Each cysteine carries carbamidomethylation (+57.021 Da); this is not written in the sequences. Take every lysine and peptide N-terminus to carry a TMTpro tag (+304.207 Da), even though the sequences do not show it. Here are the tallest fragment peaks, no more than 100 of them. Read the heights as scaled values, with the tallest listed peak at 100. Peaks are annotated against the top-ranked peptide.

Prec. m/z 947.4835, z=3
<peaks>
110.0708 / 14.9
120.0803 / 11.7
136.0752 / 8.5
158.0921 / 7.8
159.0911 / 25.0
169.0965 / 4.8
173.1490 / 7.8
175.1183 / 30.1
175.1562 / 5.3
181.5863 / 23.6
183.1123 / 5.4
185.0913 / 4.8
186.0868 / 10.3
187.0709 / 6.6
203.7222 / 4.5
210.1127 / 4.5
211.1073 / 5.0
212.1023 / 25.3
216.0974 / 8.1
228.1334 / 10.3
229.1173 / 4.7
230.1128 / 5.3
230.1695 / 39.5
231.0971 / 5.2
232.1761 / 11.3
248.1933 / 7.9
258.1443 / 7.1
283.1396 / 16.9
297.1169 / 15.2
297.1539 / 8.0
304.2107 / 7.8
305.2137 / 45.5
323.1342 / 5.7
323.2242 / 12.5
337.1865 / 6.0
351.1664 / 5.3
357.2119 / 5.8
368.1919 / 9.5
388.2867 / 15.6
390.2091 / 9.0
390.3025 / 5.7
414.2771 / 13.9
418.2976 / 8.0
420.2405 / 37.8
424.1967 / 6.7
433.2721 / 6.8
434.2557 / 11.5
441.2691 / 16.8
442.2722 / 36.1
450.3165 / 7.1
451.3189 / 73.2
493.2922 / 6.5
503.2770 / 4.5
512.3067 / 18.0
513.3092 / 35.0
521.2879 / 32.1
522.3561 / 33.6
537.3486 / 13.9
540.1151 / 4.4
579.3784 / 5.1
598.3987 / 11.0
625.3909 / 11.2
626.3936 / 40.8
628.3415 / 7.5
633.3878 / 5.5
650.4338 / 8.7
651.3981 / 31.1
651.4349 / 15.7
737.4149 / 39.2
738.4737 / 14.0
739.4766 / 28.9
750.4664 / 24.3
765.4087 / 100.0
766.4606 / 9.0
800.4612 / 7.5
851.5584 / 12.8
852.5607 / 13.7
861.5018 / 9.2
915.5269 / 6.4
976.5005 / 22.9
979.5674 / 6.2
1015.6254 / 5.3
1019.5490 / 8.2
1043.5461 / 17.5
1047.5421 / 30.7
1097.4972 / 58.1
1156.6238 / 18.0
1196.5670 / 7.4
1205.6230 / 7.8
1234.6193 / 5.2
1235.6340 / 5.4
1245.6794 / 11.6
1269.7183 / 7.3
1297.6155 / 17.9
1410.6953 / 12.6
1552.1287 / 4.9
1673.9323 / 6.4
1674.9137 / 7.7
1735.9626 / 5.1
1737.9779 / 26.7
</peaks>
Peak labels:
imm. F 120.0803
imm. W 159.0911
internal-PNA 283.1396
intact tag 305.2137
b1 420.2405
y1 451.3189
a2 493.2922
b2-H2O 503.2770
b2 521.2879
y2 522.3561
y3-H2O 633.3878
y3 651.3981
a4 737.4149
y4 750.4664
b4 765.4087
y5-NH3 861.5018
b6 976.5005
y6 979.5674
a7 1019.5490
b7 1047.5421
Putative peptide: DTPFPNAWQGQGEETQVEAK
Assignment confidence: 0.99
Explained intensity: 37% | Bonds covered: 10 of 19 | Organism: Mus musculus

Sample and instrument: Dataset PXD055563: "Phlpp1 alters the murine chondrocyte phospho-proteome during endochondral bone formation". Organism(s): Mus musculus. Recorded for this sample: material: chondrocytes; extract: total protein (unenriched); fraction: 09. Digested with trypsin. Analysis was carried out on Orbitrap Fusion Lumos.